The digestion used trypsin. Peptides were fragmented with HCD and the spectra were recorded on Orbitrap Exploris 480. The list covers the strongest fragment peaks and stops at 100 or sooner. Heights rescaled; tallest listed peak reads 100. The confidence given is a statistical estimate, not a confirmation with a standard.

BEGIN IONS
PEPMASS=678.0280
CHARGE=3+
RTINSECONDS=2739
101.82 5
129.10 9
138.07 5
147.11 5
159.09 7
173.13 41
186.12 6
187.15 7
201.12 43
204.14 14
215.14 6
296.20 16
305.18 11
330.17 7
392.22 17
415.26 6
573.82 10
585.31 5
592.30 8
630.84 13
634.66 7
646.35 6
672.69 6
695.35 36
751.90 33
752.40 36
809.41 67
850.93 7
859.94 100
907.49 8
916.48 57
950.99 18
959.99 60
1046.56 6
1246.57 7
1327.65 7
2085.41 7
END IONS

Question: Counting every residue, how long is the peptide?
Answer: Number of residues: 19.

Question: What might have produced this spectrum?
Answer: LSLTDIEDVVRQAAESTGK
Confidence in the match: 99%

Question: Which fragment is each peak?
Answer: 129.10 = y1-H2O+; 147.11 = y1+; 173.13 = a2+; 186.12 = y2-H2O+; 187.15 = int(LT-CO); 201.12 = b2+; 204.14 = y2+; 215.14 = int(LT); 296.20 = b3-H2O+; 305.18 = y3+; 392.22 = y4+; 415.26 = b4+; 592.30 = y6+; 630.84 = y12++; 695.35 = y13++; 751.90 = y14++; 752.40 = y14++ isotope; 809.41 = y15++; 850.93 = y16-H2O++; 859.94 = y16++; 916.48 = y17++; 950.99 = y18-H2O++; 959.99 = y18++; 1046.56 = y10+

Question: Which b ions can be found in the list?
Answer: b2 and b4.

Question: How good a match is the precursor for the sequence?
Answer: The calculated value is m/z 678.0234, and the resulting error is +6.8 ppm.

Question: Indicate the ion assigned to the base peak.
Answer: At m/z 859.94 the ion is y16++, which denotes the last 16 residues (TDIEDVVRQAAESTGK), charge 2+.